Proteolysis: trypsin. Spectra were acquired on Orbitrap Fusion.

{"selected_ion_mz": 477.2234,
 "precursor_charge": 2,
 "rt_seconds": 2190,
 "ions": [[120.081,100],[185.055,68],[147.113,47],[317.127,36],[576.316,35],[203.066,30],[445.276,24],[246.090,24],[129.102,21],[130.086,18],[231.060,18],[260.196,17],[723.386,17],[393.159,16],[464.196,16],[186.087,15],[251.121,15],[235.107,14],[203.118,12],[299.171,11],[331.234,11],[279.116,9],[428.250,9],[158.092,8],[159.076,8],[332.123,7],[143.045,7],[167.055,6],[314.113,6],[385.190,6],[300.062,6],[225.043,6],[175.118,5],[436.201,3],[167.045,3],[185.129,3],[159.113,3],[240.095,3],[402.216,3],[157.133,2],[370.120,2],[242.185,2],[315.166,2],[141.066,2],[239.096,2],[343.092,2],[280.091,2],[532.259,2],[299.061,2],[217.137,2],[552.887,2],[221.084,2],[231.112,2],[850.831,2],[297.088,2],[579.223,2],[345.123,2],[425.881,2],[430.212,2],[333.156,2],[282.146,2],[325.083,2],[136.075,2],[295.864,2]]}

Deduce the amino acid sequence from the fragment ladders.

For the precursor at m/z 477.2234 in charge state 2+, the neutral mass is 952.432 Da.

Beginning at water plus a proton (19.018), read the y ions from the C-terminus:
y1 147.113: +128.095 = K
y2 260.196: +113.083 = L/I
y3 331.234: +71.038 = A
y4 445.276: +114.042 = N
y5 576.316: +131.040 = M
y6 723.386: +147.070 = F
Remaining mass between the last y ion and MH+: 230.05 = tentatively D + D

From these steps alone: {230.05}FMNALK. Leu and Ile weigh the same, so both are written L.

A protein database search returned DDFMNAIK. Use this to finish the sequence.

DD weighs 230.054, for the gap of 230.05.
Whole peptide: calculated 952.432 Da, measured 952.432.

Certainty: 0.99
Fragment ions: 120.081 Imm-F; 147.113 y1; 317.127 MNA internal; 576.316 y5; 203.066 a2; 445.276 y4; 246.090 MN internal; 129.102 y1-H2O; 130.086 y1-NH3; 231.060 b2; 260.196 y2; 723.386 y6; 393.159 FMN internal; 464.196 FMNA internal; 186.087 NA internal; 251.121 FM-CO internal; 299.171 NAI internal; 331.234 y3; 279.116 FM internal; 428.250 y4-NH3; 158.092 NA-CO internal; 185.129 AI internal; 157.133 AI-CO internal; 242.185 y2-H2O; 430.212 MNAI internal